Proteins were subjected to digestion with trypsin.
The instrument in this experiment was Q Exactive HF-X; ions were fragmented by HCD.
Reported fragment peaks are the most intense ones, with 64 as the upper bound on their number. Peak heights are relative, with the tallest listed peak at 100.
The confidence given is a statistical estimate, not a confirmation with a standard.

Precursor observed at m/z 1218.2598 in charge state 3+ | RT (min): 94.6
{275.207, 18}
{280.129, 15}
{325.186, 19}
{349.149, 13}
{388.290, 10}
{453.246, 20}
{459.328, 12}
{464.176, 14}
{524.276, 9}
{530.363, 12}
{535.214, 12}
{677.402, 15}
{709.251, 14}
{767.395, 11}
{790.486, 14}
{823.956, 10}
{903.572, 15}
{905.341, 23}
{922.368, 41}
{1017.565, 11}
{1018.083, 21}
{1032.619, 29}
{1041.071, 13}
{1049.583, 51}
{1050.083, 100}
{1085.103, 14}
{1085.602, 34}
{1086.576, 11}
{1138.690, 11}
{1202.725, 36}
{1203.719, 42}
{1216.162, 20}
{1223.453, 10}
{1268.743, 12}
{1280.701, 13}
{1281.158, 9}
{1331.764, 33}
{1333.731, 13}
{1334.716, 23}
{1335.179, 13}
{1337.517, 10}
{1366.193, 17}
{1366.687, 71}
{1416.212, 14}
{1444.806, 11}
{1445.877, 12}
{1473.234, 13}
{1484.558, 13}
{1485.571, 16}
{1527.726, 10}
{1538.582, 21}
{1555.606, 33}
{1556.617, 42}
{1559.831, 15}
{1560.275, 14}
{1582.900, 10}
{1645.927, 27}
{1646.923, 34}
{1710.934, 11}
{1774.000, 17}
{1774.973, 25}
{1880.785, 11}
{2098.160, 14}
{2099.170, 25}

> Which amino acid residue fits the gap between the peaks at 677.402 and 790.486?
Here the gap is 113.084, a match for leucine or isoleucine (L/I) with its residue mass of 113.084.

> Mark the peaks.
275.21 y2, 388.29 y3, 459.33 y4, 530.36 y5, 677.40 y6, 790.49 y7, 903.57 y8, 1032.62 y9, 1202.73 y11, 1331.76 y12, 1645.93 y15, 1774.00 y16, 2098.16 y19, 1049.58 y19++, 1085.10 y20++, 1366.19 y26++, 349.15 b3, 464.18 b4, 535.21 b5, 709.25 b6, 922.37 b8, 1223.45 b11, 1337.52 b13, 1484.56 b14, 1555.61 b15, 1041.07 y19-NH3++, 905.34 b8-NH3, 1538.58 b15-NH3, 325.19 PNI internal, 453.25 PNIQ internal, 1050.08 y19++ 13C, 1085.60 y20++ 13C, 1203.72 y11 13C, 1485.57 b14 13C, 1556.62 b15 13C, 1646.92 y15 13C, 2099.17 y19 13C

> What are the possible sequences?
* YGQDAC(+71.04)NVGDEGGFAPNIQSNLEGIELLM(+15.99)AAIKK [90%]